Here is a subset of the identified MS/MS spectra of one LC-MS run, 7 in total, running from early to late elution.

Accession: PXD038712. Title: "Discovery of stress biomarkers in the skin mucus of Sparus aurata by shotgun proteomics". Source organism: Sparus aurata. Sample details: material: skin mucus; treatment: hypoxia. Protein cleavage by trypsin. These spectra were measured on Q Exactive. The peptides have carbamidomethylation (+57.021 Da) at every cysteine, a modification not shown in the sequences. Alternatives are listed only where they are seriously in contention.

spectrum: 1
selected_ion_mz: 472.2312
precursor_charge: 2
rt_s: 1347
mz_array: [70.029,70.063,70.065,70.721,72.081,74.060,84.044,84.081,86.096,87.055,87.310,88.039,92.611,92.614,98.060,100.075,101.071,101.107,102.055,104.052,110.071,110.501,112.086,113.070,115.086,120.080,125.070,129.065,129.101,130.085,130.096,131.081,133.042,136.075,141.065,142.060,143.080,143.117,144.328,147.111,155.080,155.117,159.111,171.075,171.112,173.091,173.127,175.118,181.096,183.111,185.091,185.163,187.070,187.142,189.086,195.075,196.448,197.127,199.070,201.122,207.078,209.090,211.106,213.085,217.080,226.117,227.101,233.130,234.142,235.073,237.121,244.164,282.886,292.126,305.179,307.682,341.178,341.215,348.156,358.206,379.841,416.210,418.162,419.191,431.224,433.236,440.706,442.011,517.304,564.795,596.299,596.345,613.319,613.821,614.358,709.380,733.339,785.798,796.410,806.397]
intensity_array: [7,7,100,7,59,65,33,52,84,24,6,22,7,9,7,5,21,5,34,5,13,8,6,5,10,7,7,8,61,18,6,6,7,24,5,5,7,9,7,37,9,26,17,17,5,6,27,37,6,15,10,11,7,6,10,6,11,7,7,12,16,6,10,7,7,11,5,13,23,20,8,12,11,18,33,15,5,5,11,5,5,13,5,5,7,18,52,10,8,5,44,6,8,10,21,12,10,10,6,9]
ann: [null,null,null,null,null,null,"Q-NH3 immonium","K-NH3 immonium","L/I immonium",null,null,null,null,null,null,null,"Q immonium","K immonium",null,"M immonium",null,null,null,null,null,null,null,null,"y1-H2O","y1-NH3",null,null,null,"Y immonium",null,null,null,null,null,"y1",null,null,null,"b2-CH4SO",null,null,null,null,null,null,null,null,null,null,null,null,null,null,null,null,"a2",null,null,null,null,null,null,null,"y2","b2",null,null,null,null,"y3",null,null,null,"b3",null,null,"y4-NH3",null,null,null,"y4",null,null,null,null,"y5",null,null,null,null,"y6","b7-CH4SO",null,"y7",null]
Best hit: M(+15.99)SIYQASK, confident
Monoisotopic mass: 942.4481 Da; Neutral mass: 942.448 Da

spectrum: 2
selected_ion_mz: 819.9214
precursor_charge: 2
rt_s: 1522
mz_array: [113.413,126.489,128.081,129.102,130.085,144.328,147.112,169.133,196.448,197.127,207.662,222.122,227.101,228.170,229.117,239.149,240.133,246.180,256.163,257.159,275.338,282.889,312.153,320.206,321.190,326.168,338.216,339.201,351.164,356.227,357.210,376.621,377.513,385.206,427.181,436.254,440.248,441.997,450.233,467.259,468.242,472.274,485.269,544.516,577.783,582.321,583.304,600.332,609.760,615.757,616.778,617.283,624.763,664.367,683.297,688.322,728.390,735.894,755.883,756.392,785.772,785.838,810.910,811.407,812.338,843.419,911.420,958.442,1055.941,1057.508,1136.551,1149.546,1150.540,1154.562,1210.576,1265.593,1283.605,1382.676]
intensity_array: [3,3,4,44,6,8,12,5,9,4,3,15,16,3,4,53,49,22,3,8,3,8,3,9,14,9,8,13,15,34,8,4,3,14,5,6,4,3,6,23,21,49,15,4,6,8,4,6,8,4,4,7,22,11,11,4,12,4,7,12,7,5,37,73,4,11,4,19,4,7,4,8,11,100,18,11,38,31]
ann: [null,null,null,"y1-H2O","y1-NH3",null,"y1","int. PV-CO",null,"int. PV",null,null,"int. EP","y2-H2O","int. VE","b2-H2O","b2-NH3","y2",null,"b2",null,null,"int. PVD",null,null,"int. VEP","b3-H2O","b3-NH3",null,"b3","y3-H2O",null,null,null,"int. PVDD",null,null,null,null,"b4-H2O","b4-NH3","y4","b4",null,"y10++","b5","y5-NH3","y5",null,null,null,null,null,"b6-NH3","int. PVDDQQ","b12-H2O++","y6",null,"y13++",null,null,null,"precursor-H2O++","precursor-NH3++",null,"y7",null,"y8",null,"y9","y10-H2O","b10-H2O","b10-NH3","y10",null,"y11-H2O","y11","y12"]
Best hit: QKVEPVDDQQPEVK, confident
Monoisotopic mass: 1637.8261 Da; Neutral mass: 1637.828 Da

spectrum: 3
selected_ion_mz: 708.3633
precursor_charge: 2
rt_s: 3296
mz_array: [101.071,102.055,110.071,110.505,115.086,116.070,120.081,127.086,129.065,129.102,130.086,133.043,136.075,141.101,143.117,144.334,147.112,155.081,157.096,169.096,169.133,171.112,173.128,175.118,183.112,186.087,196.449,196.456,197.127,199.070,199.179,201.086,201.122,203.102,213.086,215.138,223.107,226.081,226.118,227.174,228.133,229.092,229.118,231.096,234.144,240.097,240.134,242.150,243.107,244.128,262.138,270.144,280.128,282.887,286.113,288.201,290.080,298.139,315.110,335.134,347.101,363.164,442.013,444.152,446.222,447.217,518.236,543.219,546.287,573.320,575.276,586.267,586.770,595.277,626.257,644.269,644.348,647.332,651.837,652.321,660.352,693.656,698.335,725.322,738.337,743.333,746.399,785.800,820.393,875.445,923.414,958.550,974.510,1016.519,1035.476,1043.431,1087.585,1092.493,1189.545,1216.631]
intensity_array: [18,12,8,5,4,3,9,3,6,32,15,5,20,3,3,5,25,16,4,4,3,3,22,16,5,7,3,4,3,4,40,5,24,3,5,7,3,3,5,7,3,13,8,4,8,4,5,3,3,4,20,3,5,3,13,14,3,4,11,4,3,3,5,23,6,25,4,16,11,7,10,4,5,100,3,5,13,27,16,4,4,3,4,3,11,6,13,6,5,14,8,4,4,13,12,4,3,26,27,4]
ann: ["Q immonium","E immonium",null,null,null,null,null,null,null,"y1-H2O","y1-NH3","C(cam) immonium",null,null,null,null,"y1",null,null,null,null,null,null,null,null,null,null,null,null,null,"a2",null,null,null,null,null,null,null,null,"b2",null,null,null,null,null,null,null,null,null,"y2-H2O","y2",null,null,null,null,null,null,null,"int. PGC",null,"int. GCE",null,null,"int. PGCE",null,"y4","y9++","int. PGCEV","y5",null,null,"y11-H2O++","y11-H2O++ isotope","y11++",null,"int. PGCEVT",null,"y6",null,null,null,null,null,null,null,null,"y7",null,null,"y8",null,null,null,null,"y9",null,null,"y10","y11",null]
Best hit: ILPGCEVTVGQDK, confident
Monoisotopic mass: 1414.7126 Da; Neutral mass: 1414.712 Da

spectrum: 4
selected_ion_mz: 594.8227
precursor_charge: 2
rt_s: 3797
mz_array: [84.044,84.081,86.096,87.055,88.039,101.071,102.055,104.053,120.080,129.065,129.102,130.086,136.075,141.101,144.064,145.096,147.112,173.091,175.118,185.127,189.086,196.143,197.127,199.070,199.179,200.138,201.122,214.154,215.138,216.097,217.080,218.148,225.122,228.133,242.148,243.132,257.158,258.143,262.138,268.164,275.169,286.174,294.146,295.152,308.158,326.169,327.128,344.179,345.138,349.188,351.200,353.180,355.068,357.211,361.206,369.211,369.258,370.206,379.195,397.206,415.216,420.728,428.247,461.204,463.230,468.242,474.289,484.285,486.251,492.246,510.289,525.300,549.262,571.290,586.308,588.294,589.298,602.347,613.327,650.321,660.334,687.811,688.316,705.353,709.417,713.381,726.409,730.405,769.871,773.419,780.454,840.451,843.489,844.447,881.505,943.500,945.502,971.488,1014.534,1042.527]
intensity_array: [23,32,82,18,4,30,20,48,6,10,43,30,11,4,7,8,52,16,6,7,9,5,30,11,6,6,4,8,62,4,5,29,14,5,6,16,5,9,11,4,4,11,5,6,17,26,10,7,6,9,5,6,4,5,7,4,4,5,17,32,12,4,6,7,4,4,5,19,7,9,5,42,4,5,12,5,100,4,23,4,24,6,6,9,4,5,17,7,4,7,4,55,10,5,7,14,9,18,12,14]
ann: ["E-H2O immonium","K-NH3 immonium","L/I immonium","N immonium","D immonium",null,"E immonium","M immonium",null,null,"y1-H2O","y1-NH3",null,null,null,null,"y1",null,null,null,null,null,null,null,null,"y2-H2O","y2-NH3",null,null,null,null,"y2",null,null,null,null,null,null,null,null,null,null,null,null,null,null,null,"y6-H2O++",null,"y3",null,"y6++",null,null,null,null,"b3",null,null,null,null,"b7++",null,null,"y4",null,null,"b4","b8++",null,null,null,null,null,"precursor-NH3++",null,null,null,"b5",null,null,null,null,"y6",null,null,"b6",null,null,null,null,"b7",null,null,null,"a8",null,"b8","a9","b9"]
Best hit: RVLDELNMAK, confident
Monoisotopic mass: 1187.6332 Da; Neutral mass: 1187.631 Da

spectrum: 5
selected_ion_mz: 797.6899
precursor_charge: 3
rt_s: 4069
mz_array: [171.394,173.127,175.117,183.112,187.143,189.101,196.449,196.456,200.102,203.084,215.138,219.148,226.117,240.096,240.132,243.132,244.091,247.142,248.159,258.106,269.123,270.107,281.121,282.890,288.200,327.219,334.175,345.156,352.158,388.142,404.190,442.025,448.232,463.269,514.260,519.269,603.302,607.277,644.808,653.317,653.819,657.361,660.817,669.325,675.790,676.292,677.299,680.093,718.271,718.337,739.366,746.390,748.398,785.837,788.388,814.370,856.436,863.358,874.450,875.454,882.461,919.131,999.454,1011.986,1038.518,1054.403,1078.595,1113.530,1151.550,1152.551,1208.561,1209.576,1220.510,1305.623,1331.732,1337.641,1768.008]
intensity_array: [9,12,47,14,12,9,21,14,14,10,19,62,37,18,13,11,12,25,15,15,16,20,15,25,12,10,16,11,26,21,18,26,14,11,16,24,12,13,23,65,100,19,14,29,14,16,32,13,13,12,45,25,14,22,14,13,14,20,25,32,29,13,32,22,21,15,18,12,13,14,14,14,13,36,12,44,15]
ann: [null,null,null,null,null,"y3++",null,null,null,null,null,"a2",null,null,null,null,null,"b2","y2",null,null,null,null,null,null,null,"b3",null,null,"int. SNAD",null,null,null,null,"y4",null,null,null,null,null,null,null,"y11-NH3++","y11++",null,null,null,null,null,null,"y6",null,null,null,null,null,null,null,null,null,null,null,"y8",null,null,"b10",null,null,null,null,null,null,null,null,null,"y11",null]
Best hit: FVSNADMSSDPQLMEPQHETK, probable
Monoisotopic mass: 2390.0519 Da; Neutral mass: 2390.048 Da

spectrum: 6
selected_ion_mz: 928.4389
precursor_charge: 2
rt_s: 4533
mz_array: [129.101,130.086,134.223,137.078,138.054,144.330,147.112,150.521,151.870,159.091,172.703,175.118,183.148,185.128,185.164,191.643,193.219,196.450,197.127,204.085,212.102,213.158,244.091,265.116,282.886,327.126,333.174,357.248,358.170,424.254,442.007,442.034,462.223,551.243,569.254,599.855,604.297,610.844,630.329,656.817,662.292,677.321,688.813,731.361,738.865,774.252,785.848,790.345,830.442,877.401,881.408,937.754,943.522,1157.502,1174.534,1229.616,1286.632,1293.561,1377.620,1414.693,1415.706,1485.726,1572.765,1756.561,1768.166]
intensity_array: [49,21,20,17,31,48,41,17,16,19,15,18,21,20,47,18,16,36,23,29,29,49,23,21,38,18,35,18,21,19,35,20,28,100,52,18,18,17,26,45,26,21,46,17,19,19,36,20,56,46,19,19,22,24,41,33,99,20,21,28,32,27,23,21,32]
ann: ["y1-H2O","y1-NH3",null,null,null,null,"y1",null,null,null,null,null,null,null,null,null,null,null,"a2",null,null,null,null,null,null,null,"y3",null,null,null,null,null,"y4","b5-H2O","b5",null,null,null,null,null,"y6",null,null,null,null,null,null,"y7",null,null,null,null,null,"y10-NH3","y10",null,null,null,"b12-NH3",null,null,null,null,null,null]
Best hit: (-17.03)-QLDQTLQQQQEAEGEK, probable
Monoisotopic mass: 1854.8595 Da; Neutral mass: 1854.863 Da

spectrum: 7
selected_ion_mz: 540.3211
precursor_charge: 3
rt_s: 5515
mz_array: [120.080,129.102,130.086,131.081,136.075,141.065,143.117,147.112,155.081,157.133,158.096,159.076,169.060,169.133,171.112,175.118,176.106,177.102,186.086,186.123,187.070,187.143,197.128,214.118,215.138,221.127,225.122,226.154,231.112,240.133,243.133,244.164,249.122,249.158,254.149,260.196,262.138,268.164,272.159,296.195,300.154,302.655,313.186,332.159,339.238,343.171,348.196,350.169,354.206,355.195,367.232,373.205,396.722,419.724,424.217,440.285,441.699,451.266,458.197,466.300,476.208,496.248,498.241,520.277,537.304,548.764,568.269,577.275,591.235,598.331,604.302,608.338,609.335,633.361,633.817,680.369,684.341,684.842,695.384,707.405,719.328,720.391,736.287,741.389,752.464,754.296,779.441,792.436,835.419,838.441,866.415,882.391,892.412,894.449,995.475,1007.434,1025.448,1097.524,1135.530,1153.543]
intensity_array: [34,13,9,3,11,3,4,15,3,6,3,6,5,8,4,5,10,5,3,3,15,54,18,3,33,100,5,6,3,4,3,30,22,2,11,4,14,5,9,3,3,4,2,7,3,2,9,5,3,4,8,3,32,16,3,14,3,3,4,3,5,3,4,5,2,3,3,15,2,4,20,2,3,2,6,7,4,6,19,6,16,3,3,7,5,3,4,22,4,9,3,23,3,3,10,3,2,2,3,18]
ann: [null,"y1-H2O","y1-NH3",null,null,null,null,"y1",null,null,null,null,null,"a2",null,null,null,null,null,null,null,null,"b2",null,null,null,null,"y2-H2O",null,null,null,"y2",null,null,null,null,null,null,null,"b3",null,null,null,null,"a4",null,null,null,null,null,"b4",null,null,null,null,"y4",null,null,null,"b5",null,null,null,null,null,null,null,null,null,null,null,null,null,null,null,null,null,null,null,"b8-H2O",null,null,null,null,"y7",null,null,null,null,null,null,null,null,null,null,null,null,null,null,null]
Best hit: VPVAVSATAANVVPVPK, probable
Monoisotopic mass: 1617.9454 Da; Neutral mass: 1617.941 Da
Probable second peptide in the scan: TFTLGTLYDARDDK, 3+, precursor 539.27. Ions: b2 249.122, y2 262.138, b3 350.169, b5 520.277, y5 604.302, y6 719.328, y7 882.391, y8 995.475, y10 1153.543